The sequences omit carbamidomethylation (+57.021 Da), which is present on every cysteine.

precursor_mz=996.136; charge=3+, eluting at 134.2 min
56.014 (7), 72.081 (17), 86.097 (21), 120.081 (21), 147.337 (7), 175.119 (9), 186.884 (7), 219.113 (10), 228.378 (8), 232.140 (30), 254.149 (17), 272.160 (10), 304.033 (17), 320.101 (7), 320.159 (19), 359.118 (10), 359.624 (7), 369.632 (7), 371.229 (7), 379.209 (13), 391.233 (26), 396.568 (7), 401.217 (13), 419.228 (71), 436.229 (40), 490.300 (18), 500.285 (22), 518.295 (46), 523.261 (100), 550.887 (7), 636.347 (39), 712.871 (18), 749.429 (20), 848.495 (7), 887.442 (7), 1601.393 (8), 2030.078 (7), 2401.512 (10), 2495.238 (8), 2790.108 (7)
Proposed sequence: VTAFVPNDGCLNFTDENDEVLISGFGR
Conf.: strong, 90%
Modifications: only the fixed ones
Matched intensity: 80%
Taxon: Cryptococcus neoformans
Residues whose order the peaks leave open: V1-A3, P6-E19
Fragment ions:
56.014 7 ?
72.081 17 imm(V)
86.097 21 imm(L/I)
120.081 21 imm(F)
147.337 7 ?
175.119 9 y(1)
186.884 7 ?
219.113 10 int AF
228.378 8 ?
232.140 30 y(2)
254.149 17 b(3)-H2O
272.160 10 b(3)
304.033 17 ?
320.101 7 ?
320.159 19 int TAF
359.118 10 int DEN
359.624 7 ?
369.632 7 ?
371.229 7 int LISG
379.209 13 y(3)
391.233 26 a(4)
396.568 7 ?
401.217 13 b(4)-H2O
419.228 71 b(4)
436.229 40 y(4)
490.300 18 a(5)
500.285 22 b(5)-H2O
518.295 46 b(5)
523.261 100 y(5)
550.887 7 ?
636.347 39 y(6)
712.871 18 ?
749.429 20 y(7)
848.495 7 y(8)
887.442 7 ?
1601.393 8 ?
2030.078 7 ?
2401.512 10 ?
2495.238 8 ?
2790.108 7 ?

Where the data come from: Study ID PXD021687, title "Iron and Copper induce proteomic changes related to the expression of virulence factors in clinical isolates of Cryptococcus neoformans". Taxon: Cryptococcus neoformans VNI. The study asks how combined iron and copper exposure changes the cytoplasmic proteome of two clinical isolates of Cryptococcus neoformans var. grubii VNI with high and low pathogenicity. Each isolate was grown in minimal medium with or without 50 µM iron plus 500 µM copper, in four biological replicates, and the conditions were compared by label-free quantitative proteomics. Recorded for this sample: strain: clinical isolate 2807 (VNI); material: cytoplasmic protein extract of yeast cells; medium: minimal medium. Digest: trypsin. These spectra were measured on Q Exactive HF.